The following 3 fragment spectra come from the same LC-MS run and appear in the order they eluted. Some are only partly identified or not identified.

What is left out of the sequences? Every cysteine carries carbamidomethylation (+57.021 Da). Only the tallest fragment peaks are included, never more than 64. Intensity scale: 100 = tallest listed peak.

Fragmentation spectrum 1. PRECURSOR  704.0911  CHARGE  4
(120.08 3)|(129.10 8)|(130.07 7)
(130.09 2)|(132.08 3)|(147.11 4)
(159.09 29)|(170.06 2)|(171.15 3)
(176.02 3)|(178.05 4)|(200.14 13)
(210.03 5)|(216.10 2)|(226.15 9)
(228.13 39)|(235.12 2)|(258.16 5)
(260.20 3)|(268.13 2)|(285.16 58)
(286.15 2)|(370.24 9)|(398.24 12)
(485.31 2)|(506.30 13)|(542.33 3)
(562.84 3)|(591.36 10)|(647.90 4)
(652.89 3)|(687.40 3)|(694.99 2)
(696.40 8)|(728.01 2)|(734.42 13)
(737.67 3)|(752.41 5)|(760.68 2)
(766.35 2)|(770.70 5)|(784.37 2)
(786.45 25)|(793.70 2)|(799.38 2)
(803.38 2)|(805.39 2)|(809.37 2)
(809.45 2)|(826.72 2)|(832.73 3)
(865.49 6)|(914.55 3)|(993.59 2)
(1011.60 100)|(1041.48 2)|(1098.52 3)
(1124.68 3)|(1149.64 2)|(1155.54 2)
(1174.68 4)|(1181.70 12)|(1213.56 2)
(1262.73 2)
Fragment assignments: -
First choice: no peptide assigned
Part of the spectrum fits: NLGIPKPFGPQIK [z=2] - y1 147.11, b2 228.13, y2 260.20, b3 285.16, b4 398.24, y4 485.31, y5 542.33, y7 786.45, y8 914.55, y9 1011.60, y10 1124.68, b11 1149.64, y11 1181.70, b12 1262.73

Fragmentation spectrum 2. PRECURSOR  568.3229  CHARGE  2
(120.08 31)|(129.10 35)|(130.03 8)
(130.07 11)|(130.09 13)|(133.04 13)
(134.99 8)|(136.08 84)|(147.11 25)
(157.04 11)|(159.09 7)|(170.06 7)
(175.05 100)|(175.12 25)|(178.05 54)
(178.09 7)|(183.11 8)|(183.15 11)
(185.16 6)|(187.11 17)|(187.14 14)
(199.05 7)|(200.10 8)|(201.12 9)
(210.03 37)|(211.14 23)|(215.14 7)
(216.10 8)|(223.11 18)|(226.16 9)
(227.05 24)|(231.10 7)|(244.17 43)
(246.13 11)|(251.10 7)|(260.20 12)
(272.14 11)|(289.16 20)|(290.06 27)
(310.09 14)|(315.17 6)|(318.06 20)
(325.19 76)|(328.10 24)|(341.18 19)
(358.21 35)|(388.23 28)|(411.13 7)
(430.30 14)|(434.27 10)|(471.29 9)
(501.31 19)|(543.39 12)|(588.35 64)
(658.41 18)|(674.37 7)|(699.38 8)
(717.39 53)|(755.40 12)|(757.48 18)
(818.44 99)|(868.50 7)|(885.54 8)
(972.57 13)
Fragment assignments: -
First choice: no peptide assigned

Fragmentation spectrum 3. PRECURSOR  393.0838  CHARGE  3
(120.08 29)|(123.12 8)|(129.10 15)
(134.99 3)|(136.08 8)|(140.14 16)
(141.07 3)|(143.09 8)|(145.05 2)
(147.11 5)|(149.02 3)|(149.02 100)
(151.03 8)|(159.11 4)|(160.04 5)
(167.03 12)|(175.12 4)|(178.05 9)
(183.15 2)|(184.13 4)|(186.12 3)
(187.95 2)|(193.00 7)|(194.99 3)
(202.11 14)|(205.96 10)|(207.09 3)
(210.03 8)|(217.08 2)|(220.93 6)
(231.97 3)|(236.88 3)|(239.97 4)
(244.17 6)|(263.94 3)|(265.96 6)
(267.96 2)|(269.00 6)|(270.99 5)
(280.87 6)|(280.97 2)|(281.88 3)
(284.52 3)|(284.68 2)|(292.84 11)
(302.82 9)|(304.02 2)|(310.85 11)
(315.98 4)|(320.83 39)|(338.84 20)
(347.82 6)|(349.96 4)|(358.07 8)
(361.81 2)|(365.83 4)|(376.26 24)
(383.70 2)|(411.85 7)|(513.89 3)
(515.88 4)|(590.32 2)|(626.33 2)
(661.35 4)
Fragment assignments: -
First choice: unassigned

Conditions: The sample originates from Homo sapiens. Conditions of this sample: material: oocyte (single cell); time: germinal vesicle stage; treatment: none (immature). Peptides were produced with trypsin as the protease. The peptide ions were fragmented by HCD; the mass spectrometer was Q Exactive HF.